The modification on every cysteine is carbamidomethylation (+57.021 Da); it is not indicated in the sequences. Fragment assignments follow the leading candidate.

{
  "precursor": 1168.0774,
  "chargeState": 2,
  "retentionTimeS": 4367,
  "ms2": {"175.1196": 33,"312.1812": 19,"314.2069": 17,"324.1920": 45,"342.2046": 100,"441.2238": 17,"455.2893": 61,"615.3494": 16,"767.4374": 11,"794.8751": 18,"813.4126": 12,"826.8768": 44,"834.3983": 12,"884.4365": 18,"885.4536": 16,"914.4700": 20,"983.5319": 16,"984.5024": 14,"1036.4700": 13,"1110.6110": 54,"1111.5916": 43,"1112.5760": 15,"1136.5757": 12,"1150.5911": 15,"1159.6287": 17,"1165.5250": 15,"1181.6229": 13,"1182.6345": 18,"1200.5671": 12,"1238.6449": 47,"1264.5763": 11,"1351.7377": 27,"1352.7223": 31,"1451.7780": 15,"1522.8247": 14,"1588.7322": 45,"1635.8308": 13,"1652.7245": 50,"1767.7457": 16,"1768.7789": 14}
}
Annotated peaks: y1 +R at 175.1196 | y2 +H at 312.1812 | y3 +E at 441.2238 | y6 +M[Oxidation]FV at 834.3983 | y8 +SD at 1036.4700 | y10 +VE at 1264.5763 | y14 at 1652.7245 | y14(2+) at 826.8768 | y15 +D at 1767.7457 | b3 +[Formyl]-ISL at 342.2046 | b4 +L at 455.2893 | y10-64 at 1200.5671 | y14-64(2+) at 794.8751 | b3-18 at 324.1920 | a3 at 314.2069
Assignment: [Formyl]-ISLLLDPGSFVESDM[Oxidation]FVEHR
Est. probability: 85%
Precursor error: +8.6 ppm
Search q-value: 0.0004
Precursor neutral mass: 2334.140 Da

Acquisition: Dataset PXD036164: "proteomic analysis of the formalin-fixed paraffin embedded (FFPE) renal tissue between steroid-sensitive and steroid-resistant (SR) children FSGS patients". This one is from Homo sapiens. Conditions of this sample: material: kidney biopsy, formalin-fixed paraffin-embedded; clinical group: focal segmental glomerulosclerosis (children). The protein sample was treated with trypsin for digestion. Spectra were recorded on Q Exactive HF using HCD fragmentation.